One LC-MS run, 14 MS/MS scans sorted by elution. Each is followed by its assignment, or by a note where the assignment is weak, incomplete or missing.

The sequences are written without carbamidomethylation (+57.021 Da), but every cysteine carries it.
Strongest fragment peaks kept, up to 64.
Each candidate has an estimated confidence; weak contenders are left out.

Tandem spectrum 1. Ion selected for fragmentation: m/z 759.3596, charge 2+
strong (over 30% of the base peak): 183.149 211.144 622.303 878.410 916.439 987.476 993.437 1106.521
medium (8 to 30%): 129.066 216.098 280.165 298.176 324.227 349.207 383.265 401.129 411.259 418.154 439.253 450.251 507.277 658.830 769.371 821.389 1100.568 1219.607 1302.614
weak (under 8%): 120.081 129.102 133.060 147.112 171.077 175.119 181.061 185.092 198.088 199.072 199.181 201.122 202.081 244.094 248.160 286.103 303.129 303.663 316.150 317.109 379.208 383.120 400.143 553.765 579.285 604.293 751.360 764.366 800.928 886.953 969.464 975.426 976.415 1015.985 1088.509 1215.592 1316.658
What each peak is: no assignments
Ranking: no confident match

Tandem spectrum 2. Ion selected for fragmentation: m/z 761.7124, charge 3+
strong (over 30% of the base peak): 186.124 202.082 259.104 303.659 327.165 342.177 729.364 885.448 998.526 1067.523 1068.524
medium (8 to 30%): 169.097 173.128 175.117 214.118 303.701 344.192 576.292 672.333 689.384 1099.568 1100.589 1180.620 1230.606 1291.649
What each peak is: no assignments
Ranking: unidentified

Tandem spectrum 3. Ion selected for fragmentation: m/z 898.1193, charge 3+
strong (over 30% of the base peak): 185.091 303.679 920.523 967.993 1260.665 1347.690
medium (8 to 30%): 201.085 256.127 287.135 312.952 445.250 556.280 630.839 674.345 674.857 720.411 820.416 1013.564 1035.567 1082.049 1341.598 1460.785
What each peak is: no assignments
Ranking: not identified

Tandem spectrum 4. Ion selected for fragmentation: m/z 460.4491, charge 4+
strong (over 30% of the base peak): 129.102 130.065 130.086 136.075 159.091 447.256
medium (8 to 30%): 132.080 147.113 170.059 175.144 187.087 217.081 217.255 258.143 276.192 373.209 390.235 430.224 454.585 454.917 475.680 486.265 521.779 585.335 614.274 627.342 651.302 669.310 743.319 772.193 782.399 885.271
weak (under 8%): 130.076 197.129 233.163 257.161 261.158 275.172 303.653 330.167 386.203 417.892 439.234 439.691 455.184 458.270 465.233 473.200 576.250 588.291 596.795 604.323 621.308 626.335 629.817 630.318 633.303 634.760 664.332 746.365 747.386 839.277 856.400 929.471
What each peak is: no assignments
Ranking: none found

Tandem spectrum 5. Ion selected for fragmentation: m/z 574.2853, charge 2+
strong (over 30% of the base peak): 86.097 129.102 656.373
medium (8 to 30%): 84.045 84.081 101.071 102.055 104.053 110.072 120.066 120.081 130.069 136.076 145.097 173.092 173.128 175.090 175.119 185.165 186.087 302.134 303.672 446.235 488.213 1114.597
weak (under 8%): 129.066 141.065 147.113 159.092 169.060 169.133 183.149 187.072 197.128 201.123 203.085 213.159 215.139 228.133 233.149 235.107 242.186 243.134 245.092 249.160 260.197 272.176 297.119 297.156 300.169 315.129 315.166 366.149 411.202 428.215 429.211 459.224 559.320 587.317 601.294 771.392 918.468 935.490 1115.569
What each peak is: no assignments
Ranking: no peptide assigned

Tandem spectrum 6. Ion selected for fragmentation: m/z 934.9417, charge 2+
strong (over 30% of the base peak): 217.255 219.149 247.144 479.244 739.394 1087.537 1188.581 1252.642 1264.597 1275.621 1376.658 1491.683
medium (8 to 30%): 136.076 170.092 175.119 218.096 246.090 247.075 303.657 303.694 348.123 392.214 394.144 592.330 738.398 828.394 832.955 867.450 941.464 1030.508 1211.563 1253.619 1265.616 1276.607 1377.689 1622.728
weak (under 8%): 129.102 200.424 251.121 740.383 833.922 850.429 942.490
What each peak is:
136.076,Imm-Y
175.119,y1
739.394,y6
850.429,y7-NH3
867.450,y7
Ranking:
1) VEYKSHEEQLAENHR	uncertain

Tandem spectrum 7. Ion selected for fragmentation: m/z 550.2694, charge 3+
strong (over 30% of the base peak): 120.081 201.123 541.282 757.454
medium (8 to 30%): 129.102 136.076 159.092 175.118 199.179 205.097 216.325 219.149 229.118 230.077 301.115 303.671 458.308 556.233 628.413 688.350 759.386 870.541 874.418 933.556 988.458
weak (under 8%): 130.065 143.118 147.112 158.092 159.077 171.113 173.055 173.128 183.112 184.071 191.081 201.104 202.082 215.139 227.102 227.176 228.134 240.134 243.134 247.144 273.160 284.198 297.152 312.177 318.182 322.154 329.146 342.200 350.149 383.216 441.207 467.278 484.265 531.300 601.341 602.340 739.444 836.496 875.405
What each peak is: no assignments
Ranking: unassigned
Some peaks fit a peptide that may have been co-isolated: DLIEGIGLLR/2 at m/z 549.83, with y1 175.118, b2 229.118, b3 342.200, y4 458.308, y6 628.413, y7 757.454, y8 870.541

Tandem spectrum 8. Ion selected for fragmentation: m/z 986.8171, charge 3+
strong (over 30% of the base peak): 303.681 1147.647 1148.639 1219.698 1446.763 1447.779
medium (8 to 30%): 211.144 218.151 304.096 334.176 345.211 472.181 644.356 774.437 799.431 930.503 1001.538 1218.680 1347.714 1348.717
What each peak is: no assignments
Ranking: unknown

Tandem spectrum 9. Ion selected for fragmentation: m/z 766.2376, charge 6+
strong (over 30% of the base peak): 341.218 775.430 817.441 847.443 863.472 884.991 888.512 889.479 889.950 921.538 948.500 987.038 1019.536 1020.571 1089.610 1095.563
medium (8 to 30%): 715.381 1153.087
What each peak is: no assignments
Ranking: not identified

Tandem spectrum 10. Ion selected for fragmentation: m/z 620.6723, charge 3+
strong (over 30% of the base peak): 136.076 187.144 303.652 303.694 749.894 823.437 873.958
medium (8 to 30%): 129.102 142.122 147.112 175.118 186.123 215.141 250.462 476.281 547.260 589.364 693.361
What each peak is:
129.102,y1-H2O
147.112,y1
187.144,a2
215.141,b2
749.894,b12^2
823.437,y13^2
Ranking:
1) TIFEHIREFVEPSKK	uncertain

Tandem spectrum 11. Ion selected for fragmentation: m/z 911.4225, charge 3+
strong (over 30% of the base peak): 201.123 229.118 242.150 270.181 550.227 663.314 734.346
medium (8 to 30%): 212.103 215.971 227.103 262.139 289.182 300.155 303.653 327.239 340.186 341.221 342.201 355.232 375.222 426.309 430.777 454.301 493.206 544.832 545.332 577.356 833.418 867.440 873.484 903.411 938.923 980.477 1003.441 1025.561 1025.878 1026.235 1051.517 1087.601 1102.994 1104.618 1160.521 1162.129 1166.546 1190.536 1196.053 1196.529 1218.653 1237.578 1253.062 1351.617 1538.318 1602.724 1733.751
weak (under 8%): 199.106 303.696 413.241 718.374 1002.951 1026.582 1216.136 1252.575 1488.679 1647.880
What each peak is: no assignments
Ranking: not identified
Some peaks fit a peptide that may have been co-isolated: AIGLVIPELNGKLDGAAQRVPVPTGSVTELVAVLDK/4 at m/z 910.77, with b3 242.150, y2 262.139, b4 355.232, y3 375.222, b5 454.301, y5 545.332

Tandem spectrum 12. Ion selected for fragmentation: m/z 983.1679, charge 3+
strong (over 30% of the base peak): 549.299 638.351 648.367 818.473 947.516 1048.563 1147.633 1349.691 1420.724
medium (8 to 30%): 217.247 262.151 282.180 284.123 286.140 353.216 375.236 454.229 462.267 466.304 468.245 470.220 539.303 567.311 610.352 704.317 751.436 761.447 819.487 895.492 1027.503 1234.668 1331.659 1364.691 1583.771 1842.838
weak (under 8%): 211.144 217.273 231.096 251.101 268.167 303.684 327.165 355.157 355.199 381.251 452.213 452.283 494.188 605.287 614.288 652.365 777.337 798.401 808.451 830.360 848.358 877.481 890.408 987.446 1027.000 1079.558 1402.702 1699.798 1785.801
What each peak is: no assignments
Ranking: unassigned
Some peaks fit a peptide that may have been co-isolated: VGEPAIAIGSPLGSDYANSVTEGIVSSLSR/3 at m/z 982.84, with y2 262.151, b3 286.140, y3 375.236, b5 454.229, y4 462.267, y5 549.299, b6 567.311, b7 638.351, y6 648.367, b8 751.436, y7 761.447, b9 808.451, y8 818.473, b10 895.492, y9 947.516, y10 1048.563, y11 1147.633, y12 1234.668

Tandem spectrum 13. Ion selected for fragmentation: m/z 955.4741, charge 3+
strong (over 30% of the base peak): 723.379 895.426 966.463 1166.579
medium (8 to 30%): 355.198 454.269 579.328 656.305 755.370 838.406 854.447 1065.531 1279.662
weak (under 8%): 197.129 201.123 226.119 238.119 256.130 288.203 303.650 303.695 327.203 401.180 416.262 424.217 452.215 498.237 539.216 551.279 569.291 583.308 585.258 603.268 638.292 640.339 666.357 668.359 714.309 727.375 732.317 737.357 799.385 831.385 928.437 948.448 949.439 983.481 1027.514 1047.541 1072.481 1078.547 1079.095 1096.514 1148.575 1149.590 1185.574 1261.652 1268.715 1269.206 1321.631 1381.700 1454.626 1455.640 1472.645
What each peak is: no assignments
Ranking: unknown

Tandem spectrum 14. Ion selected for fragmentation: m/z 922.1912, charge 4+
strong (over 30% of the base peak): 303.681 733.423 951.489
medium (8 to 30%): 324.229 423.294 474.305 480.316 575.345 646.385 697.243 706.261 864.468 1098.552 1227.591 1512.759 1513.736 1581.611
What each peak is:
324.229,int. PLL
423.294,int. VPLL
474.305,y4
480.316,int. PLLVG
575.345,y5
646.385,y6
733.423,y7
864.468,y8
951.489,y9
1098.552,y10
1227.591,y11
1512.759,y14
1581.611,b15
Ranking:
1) WAGMCGEM(ox)AGDQTAVPLLVGIGLDEFSMSATSVLR	uncertain
2) WAGM(ox)CGEMAGDQTAVPLLVGIGLDEFSMSATSVLR	uncertain
These differ only in where the modification sits.
Protein match: Phosphoenolpyruvate-protein phosphotransferase (ptsI, P45595) | Residues: 502-536

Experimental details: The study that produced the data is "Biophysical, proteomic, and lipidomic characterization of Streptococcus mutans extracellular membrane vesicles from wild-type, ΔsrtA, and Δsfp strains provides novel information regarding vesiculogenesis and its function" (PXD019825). The sample originates from Streptococcus mutans serotype C. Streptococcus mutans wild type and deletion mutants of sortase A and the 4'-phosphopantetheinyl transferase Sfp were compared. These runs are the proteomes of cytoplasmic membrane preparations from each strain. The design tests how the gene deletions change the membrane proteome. Recorded for this sample: material: cytoplasmic membrane; medium: Terleckyj defined medium; genotype: wild type. Proteolysis was carried out with trypsin. Data acquired on Q Exactive HF.